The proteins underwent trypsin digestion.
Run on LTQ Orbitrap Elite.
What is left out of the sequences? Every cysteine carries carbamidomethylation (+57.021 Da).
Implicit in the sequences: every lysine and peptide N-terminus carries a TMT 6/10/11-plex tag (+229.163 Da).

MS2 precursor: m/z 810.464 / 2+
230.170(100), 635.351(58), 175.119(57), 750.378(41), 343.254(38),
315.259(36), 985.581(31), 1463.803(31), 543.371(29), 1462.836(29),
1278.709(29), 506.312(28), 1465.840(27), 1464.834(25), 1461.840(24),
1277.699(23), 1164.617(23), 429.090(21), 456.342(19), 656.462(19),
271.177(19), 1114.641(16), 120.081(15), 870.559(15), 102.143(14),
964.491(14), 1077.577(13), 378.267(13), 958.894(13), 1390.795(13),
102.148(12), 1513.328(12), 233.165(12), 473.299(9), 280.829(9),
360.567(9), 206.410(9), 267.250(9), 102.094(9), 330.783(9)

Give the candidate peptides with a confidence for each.
LLSLVDDEAFIR
Match probability: 99%
Not ruled out: none found

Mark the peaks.
* 120.081 = imm(F)
* 175.119 = y1
* 230.170 = intact tag
* 271.177 = y2-NH3
* 315.259 = a1
* 343.254 = b1
* 456.342 = b2
* 506.312 = y4
* 543.371 = b3
* 635.351 = y5
* 656.462 = b4
* 750.378 = y6
* 870.559 = b6
* 964.491 = y8
* 985.581 = b7
* 1077.577 = y9
* 1114.641 = b8
* 1164.617 = y10
* 1277.699 = y11
* 1278.709 = y11 13C

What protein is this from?
Glycogen phosphorylase, brain form (Pygb, P53534), residues 522 to 533.

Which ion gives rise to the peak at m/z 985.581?
m/z 985.581 is due to b7, that is, the first 7 residues (LLSLVDD), charge 1+.